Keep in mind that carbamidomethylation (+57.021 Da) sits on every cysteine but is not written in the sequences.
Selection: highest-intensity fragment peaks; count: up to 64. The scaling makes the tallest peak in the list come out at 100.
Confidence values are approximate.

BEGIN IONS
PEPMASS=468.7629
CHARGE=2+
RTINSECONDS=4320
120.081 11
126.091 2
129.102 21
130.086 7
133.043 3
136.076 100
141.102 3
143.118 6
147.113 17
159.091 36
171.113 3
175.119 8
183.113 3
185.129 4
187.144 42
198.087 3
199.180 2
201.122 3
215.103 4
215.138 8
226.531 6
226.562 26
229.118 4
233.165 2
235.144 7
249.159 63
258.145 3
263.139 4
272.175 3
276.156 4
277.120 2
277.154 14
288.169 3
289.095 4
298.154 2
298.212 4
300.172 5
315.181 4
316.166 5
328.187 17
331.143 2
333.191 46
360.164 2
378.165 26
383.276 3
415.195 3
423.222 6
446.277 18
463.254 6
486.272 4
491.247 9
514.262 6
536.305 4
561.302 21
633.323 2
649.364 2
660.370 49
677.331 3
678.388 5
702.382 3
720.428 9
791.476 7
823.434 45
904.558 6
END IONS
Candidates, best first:
  IYVDLWK	secure
Molecular formula: C47H69N9O11
Theoretical neutral mass: 935.5117 Da
Error: -0.4 ppm
Matched intensity: 71%
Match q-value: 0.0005
From protein: Purine nucleoside phosphorylase (Ferpe_0535, H9UAY0)
Protein positions: 215-221
Taxon: Fervidobacterium pennivorans
Observed mass: 935.511 Da
Order not shown by the fragments: none
Fragment matches:
147.113,y1
333.191,y2
446.277,y3
561.302,y4
660.370,y5
823.434,y6
277.154,b2
491.247,b4
129.102,y1-H2O
130.086,y1-NH3
315.181,y2-H2O
316.166,y2-NH3
249.159,a2
463.254,a4
201.122,internal DL-CO
215.103,internal VD
229.118,internal DL
235.144,internal YV-CO
263.139,internal YV
272.175,internal LW-CO
300.172,internal LW
328.187,internal VDL
378.165,internal YVD
415.195,internal DLW
514.262,internal VDLW
136.076,Imm-Y
159.091,Imm-W
Another precursor seems to contribute: IGCAVIIEVFKR (3+), giving b2 171.113, y1 175.119, b3 331.143, y5 678.388, y6 791.476, y7 904.558

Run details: Sample from Fervidobacterium pennivorans DSM 9078. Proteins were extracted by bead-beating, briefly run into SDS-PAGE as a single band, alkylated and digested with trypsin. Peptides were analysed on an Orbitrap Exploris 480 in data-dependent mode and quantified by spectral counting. The sample: strain: DSM 9078; genome: CP003260. Digestion of the proteins employed trypsin. What were the spectra measured on? Orbitrap Exploris 480.